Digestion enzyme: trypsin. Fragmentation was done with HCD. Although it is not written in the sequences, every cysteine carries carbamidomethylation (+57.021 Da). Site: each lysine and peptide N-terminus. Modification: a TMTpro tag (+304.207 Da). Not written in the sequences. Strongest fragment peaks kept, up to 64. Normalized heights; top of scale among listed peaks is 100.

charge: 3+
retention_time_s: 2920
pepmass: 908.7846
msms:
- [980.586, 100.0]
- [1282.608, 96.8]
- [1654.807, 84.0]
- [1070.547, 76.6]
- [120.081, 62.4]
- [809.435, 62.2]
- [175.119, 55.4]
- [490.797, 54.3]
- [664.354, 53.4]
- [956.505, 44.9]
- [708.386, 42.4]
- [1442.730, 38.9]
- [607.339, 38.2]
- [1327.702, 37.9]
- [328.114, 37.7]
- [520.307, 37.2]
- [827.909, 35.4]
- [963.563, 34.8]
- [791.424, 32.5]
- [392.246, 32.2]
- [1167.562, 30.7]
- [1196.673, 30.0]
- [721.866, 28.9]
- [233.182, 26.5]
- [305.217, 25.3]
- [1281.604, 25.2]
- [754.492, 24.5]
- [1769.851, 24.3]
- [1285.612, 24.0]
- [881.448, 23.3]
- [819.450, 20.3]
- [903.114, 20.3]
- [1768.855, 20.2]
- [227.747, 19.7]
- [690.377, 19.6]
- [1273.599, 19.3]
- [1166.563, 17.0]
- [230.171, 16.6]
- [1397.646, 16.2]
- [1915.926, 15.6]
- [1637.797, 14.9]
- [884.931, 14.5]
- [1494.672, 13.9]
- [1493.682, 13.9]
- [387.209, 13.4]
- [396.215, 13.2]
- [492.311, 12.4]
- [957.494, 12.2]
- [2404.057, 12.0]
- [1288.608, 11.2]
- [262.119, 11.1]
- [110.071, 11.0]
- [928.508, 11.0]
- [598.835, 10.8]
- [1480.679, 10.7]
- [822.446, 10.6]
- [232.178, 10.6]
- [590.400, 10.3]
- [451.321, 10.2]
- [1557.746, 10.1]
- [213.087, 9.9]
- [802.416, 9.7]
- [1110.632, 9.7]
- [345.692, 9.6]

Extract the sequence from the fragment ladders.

The precursor appears at m/z 908.7846 with charge 3+; its neutral mass is 2723.332 Da.

Series: y; read from: C-terminus; start: water plus a proton (19.018):
y1 175.119: +156.101 = R
y3 754.492: +579.373 = a mass that would fit F + K(+304.21)
y5 980.586: +226.094 = a mass that would fit E + P
y? 1327.702: +347.116 = a gap, not read here
y? 1442.730: +115.028 = D
y? 1557.746: +115.016 = D
y? 1654.807: +97.061 = P
y? 1768.855: +114.048 = N
y? 1915.926: +147.071 = F
Remaining mass between the last y ion and MH+: 808.41 = a gap, not read here

b ions read from the N-terminal end; the starting point is a proton (1.007):
b1 392.246: +391.239 = S with the terminal +304.21
b2 520.307: +128.061 = Q
b3 607.339: +87.032 = S
b4 708.386: +101.047 = T
b5 809.435: +101.049 = T
b6 956.505: +147.070 = F
b7 1070.547: +114.042 = N
b? 1397.646: +327.099 = a gap, not read here

What the steps support is SQSTTFNPDD{347.116}{226.094}{579.373}R; they leave the rest open.

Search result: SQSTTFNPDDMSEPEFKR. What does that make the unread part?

Gap 347.116 -> MSE (347.115)
Gap 226.094 -> PE (226.095)
Gap 579.373 -> FK(+304.21) (579.371)
The whole peptide comes to 2723.336 Da, against 2723.332 measured.

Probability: 99%
Assignments:
120.08  imm(F)
175.12  y1
213.09  int. PD
262.12  int. FN
305.22  whole tag
328.11  int. PDD
392.25  b1
490.80  y5²⁺
492.31  a2
520.31  b2
590.40  y2-NH3
598.84  y7²⁺
607.34  b3
664.35  y8²⁺
690.38  b4-H2O
708.39  b4
721.87  y9²⁺
754.49  y3
791.42  b5-H2O
809.44  b5
827.91  y11²⁺
884.93  y12²⁺
903.11  precursor-NH3³⁺
928.51  a6
956.51  b6
963.56  y5-NH3
980.59  y5
1070.55  b7
1327.70  y8
1397.65  b10
1442.73  y9
1557.75  y10
1637.80  y11-NH3
1654.81  y11
1768.86  y12
1769.85  y12 M+1
1915.93  y13